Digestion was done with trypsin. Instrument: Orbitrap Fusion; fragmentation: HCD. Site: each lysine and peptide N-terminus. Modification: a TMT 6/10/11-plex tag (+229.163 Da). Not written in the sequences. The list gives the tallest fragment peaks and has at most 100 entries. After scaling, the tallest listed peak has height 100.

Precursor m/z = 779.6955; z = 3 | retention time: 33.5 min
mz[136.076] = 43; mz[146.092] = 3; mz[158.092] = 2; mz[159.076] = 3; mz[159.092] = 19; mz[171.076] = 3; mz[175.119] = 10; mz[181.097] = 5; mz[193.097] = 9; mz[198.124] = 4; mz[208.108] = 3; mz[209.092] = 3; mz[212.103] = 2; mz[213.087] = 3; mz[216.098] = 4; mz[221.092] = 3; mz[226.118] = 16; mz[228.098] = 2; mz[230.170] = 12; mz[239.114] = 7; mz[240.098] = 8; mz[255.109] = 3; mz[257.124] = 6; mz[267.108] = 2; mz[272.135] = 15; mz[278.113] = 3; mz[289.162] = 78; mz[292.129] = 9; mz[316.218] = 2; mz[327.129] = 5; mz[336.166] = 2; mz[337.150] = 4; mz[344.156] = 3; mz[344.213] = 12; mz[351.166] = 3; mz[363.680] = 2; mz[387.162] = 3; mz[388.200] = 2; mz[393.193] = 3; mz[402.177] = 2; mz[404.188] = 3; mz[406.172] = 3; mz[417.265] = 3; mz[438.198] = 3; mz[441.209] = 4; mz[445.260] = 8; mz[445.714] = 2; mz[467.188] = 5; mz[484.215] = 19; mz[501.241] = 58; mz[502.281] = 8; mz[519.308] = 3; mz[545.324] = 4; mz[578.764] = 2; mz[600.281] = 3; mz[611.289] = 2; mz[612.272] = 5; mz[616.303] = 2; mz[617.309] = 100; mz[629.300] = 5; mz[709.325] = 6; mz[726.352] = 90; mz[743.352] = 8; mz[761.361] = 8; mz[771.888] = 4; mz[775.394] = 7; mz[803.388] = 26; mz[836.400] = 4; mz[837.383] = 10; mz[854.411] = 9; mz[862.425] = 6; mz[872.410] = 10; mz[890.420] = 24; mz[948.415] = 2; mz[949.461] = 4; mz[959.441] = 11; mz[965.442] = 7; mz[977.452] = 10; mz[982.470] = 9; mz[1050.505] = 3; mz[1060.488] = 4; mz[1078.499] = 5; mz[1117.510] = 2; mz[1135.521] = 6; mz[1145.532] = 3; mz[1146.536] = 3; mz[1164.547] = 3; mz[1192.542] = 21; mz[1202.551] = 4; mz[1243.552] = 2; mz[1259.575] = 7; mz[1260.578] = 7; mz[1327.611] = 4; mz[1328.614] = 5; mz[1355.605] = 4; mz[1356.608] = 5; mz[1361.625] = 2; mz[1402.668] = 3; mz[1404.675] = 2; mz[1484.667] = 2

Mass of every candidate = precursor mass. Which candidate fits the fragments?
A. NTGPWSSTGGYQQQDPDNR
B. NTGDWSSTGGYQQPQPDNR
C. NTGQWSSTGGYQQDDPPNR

B

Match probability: 0.99
Annotated peaks: imm(Y) = 136.08, y1-NH3 = 158.09, TG internal = 159.08, imm(W) = 159.09, y1 = 175.12, GY-CO internal = 193.10, QP-CO internal = 198.12, PD internal = 213.09, TGG internal = 216.10, GY internal = 221.09, QP internal = 226.12, cleaved tag = 230.17, QQ internal = 257.12, y2-NH3 = 272.14, GGY internal = 278.11, y2 = 289.16, YQ internal = 292.13, a1 = 316.22, PDN internal = 327.13, b1 = 344.21, y6^2+ = 363.68, y3-NH3 = 387.16, y3 = 404.19, GGYQ internal = 406.17, a2 = 417.27, PQPD internal = 438.20, b2 = 445.26, y4-NH3 = 484.22, y4 = 501.24, b3 = 502.28, b4-NH3 = 600.28, y5-H2O = 611.29, y5-NH3 = 612.27, b4 = 617.31, y5 = 629.30, y6-NH3 = 709.33, y6 = 726.35, a5 = 775.39, b5 = 803.39, y7-H2O = 836.40, y7-NH3 = 837.38, y7 = 854.41, a6 = 862.43, b6-H2O = 872.41, b6 = 890.42, a7 = 949.46, b7-H2O = 959.44, y8-NH3 = 965.44, b7 = 977.45, y8 = 982.47, a8 = 1050.51, b8-H2O = 1060.49, b8 = 1078.50, b9-H2O = 1117.51, b9 = 1135.52, y9 = 1145.53, y9 13C = 1146.54, a10 = 1164.55, b10 = 1192.54, y10 = 1202.55, y11 = 1259.58, y11 13C = 1260.58, a11 = 1327.61, a11 13C = 1328.61, b11 = 1355.61, b11 13C = 1356.61